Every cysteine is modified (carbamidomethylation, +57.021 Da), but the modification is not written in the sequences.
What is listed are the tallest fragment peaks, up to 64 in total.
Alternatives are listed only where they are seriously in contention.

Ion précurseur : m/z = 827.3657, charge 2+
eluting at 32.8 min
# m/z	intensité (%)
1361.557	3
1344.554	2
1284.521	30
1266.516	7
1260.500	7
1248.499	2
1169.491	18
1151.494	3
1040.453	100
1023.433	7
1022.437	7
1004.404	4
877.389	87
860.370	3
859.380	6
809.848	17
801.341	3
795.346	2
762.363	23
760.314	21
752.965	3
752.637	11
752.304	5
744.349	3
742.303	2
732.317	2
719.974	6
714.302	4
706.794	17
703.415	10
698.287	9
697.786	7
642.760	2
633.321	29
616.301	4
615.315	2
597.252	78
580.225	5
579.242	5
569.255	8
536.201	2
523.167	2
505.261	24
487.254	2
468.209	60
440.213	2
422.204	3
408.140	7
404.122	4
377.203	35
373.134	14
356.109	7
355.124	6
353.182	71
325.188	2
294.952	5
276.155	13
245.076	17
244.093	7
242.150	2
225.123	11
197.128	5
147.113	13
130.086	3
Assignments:
ion	m/z
y1-NH3	130.086
y1	147.113
b2-NH3	225.123
b2	242.150
QD internal	244.093
DE internal	245.076
y2	276.155
b3-NH3	353.182
QDE-H2O internal	355.124
QDE internal	373.134
y3	377.203
DEY internal	408.140
b4-NH3	468.209
y4-H2O	487.254
y4	505.261
DEYD internal	523.167
QDEY internal	536.201
b5-NH3	597.252
y5-H2O	615.315
y5	633.321
y10++	642.760
y11-H2O++	697.786
y11-NH3++	698.287
y11++	706.794
y6-H2O	744.349
b6-NH3	760.314
y6	762.363
y7-H2O	859.380
y7-NH3	860.370
y7	877.389
y8-H2O	1022.437
y8-NH3	1023.433
y8	1040.453
y9-H2O	1151.494
y9	1169.491
b10-NH3	1260.500
y10-H2O	1266.516
y10	1284.521
b11-NH3	1361.557
ID: QLQDEYDQ[Deamidated]QQTEK
Confidence: 0.99
Elemental formula: C68H104N18O30; Mass error: +0.2 ppm; Share of listed intensity explained: 86%; Bond coverage: 11 of 12; Protein: Rabenosyn-5 (RBSN, Q9H1K0); Order not fixed by the main ion series: Q1-L2

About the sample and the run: The sample derives from Homo sapiens. Protease used: trypsin. Fragment ions were generated by HCD.